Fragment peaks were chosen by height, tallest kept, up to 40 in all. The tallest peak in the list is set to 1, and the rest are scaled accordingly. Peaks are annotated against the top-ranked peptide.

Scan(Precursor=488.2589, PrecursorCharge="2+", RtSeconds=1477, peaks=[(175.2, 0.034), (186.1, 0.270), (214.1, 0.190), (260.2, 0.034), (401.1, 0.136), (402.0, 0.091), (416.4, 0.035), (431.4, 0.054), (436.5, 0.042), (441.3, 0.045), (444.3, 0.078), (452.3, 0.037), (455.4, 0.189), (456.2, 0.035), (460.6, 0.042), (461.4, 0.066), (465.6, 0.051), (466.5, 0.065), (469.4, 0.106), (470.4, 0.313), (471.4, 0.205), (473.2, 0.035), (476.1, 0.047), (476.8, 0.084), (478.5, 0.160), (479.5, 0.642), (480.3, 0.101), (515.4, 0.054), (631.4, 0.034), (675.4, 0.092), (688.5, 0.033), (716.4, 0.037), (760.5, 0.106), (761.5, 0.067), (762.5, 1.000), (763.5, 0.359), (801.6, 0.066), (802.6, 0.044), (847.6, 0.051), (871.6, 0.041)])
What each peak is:
y2: 260.2
y6: 675.4
y7: 762.5
y8 2+: 431.4
b2: 214.1
b7: 716.4
b5-H2O: 469.4
a2: 186.1
a7: 688.5
precursor-H2O 2+: 479.5
y7 iso1: 763.5
Candidate sequences:
- NVSSVNDIK 95%
Modified residues: none
Formula: C40H70N12O16
Calculated monoisotopic mass: 974.5033 Da
Explained intensity: 55%
Bonds covered: 4 of 8
Organism: Clostridioides difficile
Observed mass: 974.503 Da
Residues the ladder does not order: S4-D7, I8-K9

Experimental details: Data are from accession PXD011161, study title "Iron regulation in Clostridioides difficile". The sample comes from Clostridioides difficile 050-P50-2011. Experimental condition: material: cells (cytoplasmic proteome); genotype: wild type; treatment: low iron; dose: 0.2 µM iron; time: exponential growth phase; medium: Clostridium difficile minimal medium (CDMM). The protease used was trypsin. Acquisition details: instrument LTQ Orbitrap Elite, fragmentation CID. MS2 resolution: low (0.5 m/z tolerance).